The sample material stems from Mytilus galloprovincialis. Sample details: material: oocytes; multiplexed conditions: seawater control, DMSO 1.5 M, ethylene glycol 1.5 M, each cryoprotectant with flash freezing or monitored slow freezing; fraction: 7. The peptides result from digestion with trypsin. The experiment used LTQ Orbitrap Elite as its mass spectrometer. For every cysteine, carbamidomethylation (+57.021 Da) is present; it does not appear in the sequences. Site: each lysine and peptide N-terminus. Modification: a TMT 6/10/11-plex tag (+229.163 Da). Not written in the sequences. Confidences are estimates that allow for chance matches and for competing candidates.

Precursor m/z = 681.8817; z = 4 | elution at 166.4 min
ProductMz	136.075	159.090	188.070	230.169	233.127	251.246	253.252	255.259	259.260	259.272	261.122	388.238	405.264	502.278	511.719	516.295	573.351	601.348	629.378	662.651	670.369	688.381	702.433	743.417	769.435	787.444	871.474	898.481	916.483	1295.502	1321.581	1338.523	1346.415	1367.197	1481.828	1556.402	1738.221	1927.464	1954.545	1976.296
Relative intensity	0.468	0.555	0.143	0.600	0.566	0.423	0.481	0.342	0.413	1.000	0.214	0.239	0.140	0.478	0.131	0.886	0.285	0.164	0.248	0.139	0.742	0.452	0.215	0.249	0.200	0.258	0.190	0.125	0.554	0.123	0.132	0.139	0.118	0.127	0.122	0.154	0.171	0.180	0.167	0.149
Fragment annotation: 388.238: b2 +GT | 516.295: b3 +Q | 629.378: b4 +L | 743.417: b5 +N | 871.474: b6 +Q | 230.169: cleaved tag
Hits:
  GTQLNQMMIDVLKDTTTK: strong, 90%
Mods: only the fixed ones
Chemical formula: C109[13C]12H209N26[15N]3O36S2
Monoisotopic mass: 2723.5170 Da
Backbone bonds with an ion: 5 of 17
Species: Mytilus galloprovincialis
Residues whose order the peaks leave open: G1-T2, M7-K18